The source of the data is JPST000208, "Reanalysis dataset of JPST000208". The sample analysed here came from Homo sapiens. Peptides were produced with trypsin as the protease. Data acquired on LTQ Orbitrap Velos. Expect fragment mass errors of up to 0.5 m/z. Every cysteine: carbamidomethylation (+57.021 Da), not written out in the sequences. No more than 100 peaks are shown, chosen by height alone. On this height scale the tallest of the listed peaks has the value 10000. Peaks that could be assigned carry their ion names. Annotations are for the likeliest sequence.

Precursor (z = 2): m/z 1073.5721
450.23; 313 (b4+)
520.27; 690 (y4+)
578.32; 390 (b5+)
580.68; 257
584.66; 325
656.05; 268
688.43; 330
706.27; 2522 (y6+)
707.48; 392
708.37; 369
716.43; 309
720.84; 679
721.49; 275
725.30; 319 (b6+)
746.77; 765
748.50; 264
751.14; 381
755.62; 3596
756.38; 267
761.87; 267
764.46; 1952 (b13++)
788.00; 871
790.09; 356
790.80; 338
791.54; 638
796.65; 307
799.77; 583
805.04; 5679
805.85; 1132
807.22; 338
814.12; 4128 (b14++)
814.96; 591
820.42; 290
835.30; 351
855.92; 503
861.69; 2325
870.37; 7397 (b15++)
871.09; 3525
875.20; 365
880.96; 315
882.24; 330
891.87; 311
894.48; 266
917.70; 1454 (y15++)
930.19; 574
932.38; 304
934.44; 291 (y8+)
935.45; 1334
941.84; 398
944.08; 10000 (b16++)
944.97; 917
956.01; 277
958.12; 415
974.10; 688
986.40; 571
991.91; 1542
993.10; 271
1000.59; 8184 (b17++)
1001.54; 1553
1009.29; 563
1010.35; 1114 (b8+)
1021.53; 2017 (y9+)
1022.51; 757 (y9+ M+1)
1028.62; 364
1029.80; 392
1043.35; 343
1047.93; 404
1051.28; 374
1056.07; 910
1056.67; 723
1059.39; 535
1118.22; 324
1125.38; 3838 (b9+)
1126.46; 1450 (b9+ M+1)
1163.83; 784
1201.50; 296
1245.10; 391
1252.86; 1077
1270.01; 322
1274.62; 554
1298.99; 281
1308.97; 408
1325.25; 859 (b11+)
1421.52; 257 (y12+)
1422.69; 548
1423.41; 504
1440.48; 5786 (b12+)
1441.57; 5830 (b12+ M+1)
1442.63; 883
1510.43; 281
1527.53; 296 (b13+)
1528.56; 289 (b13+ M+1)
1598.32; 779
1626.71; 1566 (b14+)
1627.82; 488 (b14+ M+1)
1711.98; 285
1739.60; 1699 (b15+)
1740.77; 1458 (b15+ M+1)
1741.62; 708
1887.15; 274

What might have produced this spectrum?
1. AQIHQFREDSLDSVLFLK (prob. 99%)

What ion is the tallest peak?
Identity of m/z 944.08: b16++ - the first 16 residues (AQIHQFREDSLDSVLF), charge 2+.

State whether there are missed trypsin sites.
Yes, 1: after R7.

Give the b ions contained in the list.
b4, b5, b6, b8, b9, b11, b12, b13, b14, b15, b16 and b17.